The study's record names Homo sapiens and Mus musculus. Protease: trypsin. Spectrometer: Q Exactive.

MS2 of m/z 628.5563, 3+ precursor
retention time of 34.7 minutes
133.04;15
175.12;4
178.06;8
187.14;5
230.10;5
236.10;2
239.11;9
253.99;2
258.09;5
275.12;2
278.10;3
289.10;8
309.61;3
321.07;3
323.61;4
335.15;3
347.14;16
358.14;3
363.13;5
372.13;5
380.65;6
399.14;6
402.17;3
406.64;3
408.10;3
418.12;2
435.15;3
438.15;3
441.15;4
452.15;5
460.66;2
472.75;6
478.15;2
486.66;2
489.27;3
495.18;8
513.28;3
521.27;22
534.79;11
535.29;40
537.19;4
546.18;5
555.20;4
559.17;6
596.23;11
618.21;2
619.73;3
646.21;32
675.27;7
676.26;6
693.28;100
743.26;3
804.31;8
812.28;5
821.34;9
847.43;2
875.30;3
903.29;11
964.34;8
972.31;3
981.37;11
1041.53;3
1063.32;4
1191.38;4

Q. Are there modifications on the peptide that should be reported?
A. Reportable modification: yes; carbamidomethylation on C3, carbamidomethylation on C4, carbamidomethylation on C7, carbamidomethylation on C8, carbamidomethylation on C12 and carbamidomethylation on C13.

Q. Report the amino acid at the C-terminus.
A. R = arginine.

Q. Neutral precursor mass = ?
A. 1882.647 Da, where the mass equals 3 times (m/z − 1.00728).

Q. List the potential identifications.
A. THC[Carbamidomethyl]C[Carbamidomethyl]SPC[Carbamidomethyl]C[Carbamidomethyl]QPTC[Carbamidomethyl]C[Carbamidomethyl]R, 99%

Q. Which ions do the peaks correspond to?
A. 133.04 -> immonium C(cam), 175.12 -> y1, 230.10 -> internal-PC[Carbamidomethyl]-28, 239.11 -> b2, 258.09 -> internal-PC[Carbamidomethyl], 289.10 -> internal-C[Carbamidomethyl]Q, 321.07 -> internal-C[Carbamidomethyl]C[Carbamidomethyl], 323.61 -> b5^2, 335.15 -> y2, 347.14 -> y5^2, 363.13 -> b6-18^2, 372.13 -> b6^2, 399.14 -> b3, 402.17 -> y6-18^2, 408.10 -> internal-C[Carbamidomethyl]C[Carbamidomethyl]S, 418.12 -> internal-PC[Carbamidomethyl]C[Carbamidomethyl], 452.15 -> b7^2, 478.15 -> y3-17, 495.18 -> y3, 546.18 -> internal-PC[Carbamidomethyl]C[Carbamidomethyl]Q, 559.17 -> b4, 596.23 -> y4, 618.21 -> a5, 619.73 -> y9^2, 646.21 -> b5, 675.27 -> y5-18, 676.26 -> y5-17, 693.28 -> y5, 743.26 -> b6, 804.31 -> y6-17, 821.34 -> y6, 875.30 -> a7, 903.29 -> b7, 964.34 -> y7-17, 981.37 -> y7, 1063.32 -> b8, 1191.38 -> b9

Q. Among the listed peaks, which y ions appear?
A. y1, y2, y3, y4, y5, y6, y7 and y9.

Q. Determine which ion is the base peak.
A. m/z 693.28 corresponds to y5, i.e. the last 5 residues (PTCCR), charge 1+.

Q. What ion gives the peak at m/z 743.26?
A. The ion observed at m/z 743.26 is b6. It represents the first 6 residues (THCCSP), charge 1+.